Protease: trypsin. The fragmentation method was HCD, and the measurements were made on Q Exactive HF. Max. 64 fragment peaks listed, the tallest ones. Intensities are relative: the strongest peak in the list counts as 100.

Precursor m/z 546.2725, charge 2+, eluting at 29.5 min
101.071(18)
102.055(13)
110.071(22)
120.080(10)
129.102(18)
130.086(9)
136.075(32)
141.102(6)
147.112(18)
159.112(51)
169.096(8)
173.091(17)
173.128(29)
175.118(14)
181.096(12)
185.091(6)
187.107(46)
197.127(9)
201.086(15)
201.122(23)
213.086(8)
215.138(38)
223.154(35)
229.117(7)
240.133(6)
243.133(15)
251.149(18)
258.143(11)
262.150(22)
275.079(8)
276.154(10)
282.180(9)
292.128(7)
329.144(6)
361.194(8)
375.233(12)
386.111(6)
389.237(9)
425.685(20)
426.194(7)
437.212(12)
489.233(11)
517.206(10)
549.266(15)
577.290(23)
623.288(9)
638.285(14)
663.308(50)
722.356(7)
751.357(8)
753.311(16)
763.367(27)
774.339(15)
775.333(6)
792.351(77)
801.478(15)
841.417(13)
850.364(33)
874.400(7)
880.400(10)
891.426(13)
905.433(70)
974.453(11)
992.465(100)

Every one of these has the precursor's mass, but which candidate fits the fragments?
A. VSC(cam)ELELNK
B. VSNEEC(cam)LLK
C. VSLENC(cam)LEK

Result: C, VSLENC(cam)LEK. Matched b and y ions per candidate: 4 for A, 4 for B and 9 for C.

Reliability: confident
Marked peaks:
102.055,E immonium
129.102,y1-H2O
130.086,y1-NH3
147.112,y1
159.112,a2
169.096,b2-H2O
173.128,int. SL-CO
187.107,b2
201.122,int. SL
215.138,int. LE-CO
243.133,int. LE
258.143,y2-H2O
275.079,int. NC(cam)
276.154,y2
282.180,b3-H2O
389.237,y3
517.206,int. LENC(cam)
549.266,y4
663.308,y5
774.339,y6-H2O
792.351,y6
905.433,y7
974.453,y8-H2O
992.465,y8